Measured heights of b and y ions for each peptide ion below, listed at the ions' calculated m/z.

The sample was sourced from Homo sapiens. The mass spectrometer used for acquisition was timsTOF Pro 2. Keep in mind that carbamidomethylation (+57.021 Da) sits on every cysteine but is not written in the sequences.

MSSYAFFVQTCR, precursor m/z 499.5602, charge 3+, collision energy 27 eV
<peaks>
436.197 | 0.74 (y3)
540.212 | 0.73 (b5)
564.256 | 1.00 (y4)
663.324 | 0.52 (y5)
683.316 | 0.47 (y11++)
687.281 | 0.73 (b6)
810.393 | 0.78 (y6)
834.349 | 0.61 (b7)
957.461 | 0.36 (y7)
</peaks>

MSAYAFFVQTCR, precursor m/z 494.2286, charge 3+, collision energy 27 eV
<peaks>
436.197 | 0.67 (y3)
453.180 | 0.50 (b4)
524.217 | 0.68 (b5)
564.256 | 1.00 (y4)
663.324 | 0.79 (y5)
671.286 | 0.50 (b6)
810.393 | 0.16 (y6)
957.461 | 0.63 (y7)
1191.562 | 0.50 (y9)
</peaks>

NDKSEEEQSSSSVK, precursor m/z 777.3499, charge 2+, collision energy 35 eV
<peaks>
358.172 | 0.72 (b3)
507.277 | 0.43 (y5)
574.247 | 0.25 (b5)
594.309 | 0.77 (y6)
722.368 | 0.54 (y7)
980.453 | 0.19 (y9)
1109.496 | 0.37 (y10)
1196.528 | 0.90 (y11)
1308.519 | 1.00 (b12)
</peaks>

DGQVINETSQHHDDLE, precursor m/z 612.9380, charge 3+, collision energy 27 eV
<peaks>
301.114 | 0.56 (b3)
400.183 | 0.78 (b4)
513.267 | 0.29 (b5)
541.231 | 0.58 (y9++)
628.257 | 0.17 (y5)
662.774 | 0.38 (y11++)
719.316 | 1.00 (y12++)
756.352 | 0.55 (b7)
768.850 | 0.85 (y13++)
788.835 | 0.43 (b14++)
832.879 | 0.58 (y14++)
861.390 | 0.58 (y15++)
893.375 | 0.19 (y7)
980.407 | 0.45 (y8)
1081.454 | 0.30 (y9)
1210.497 | 0.30 (y10)
</peaks>

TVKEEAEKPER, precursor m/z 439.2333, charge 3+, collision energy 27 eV
<peaks>
265.158 | 1.00 (y4++)
365.198 | 0.15 (y6++)
401.214 | 0.48 (y3)
494.241 | 0.34 (y8++)
529.309 | 0.10 (y4)
558.288 | 0.90 (y9++)
658.341 | 0.29 (b6)
658.352 | 0.18 (y5)
729.389 | 0.20 (y6)
787.383 | 0.17 (b7)
858.432 | 0.17 (y7)
987.474 | 0.32 (y8)
</peaks>

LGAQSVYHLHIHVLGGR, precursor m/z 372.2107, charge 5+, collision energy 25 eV
<peaks>
289.162 | 0.68 (y3)
319.690 | 1.00 (y6++)
370.208 | 0.50 (b4)
402.246 | 0.36 (y4)
501.304 | 0.68 (y9++)
501.314 | 0.30 (y5)
638.373 | 0.44 (y6)
751.457 | 0.39 (y7)
856.431 | 0.19 (b8)
</peaks>

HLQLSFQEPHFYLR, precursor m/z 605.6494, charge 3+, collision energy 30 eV
<peaks>
251.150 | 0.23 (b2)
290.166 | 0.76 (b5++)
379.209 | 1.00 (b3)
416.727 | 0.90 (y6++)
451.266 | 0.58 (y3)
492.293 | 0.40 (b4)
545.277 | 0.76 (y8++)
579.325 | 0.66 (b5)
598.335 | 0.51 (y4)
609.307 | 0.88 (b10++)
618.812 | 0.67 (y9++)
662.328 | 0.55 (y10++)
718.870 | 0.49 (y11++)
726.393 | 0.72 (b6)
735.394 | 0.31 (y5)
782.899 | 0.23 (y12++)
832.446 | 0.64 (y6)
839.441 | 0.31 (y13++)
961.489 | 0.48 (y7)
983.495 | 0.16 (b8)
1323.648 | 0.60 (y10)
</peaks>

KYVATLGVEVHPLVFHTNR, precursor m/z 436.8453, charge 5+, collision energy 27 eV
<peaks>
391.234 | 0.58 (b3)
443.748 | 0.65 (y7++)
462.271 | 0.70 (b4)
492.275 | 1.00 (y8++)
527.268 | 0.08 (y4)
563.319 | 0.58 (b5)
599.335 | 0.42 (b11++)
674.337 | 0.18 (y5)
752.905 | 0.92 (y13++)
773.405 | 0.77 (y6)
886.489 | 0.82 (y7)
983.542 | 0.74 (y8)
1120.601 | 0.33 (y9)
</peaks>

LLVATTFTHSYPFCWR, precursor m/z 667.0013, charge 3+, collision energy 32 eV
<peaks>
361.198 | 0.27 (y2)
521.229 | 0.59 (y3)
627.280 | 0.21 (y9++)
668.297 | 0.74 (y4)
700.814 | 0.51 (y10++)
751.338 | 0.63 (y11++)
765.350 | 0.90 (y5)
801.862 | 0.51 (y12++)
837.380 | 1.00 (y13++)
886.914 | 0.49 (y14++)
928.413 | 0.68 (y6)
943.456 | 0.44 (y15++)
1015.445 | 0.38 (y7)
1152.504 | 0.38 (y8)
1253.552 | 0.28 (y9)
1400.620 | 0.22 (y10)
</peaks>

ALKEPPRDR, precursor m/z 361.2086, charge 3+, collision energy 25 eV
<peaks>
320.680 | 0.70 (y5++)
385.201 | 0.81 (y6++)
449.249 | 1.00 (y7++)
505.791 | 0.91 (y8++)
543.300 | 0.44 (y4)
640.353 | 0.33 (y5)
897.490 | 0.26 (y7)
</peaks>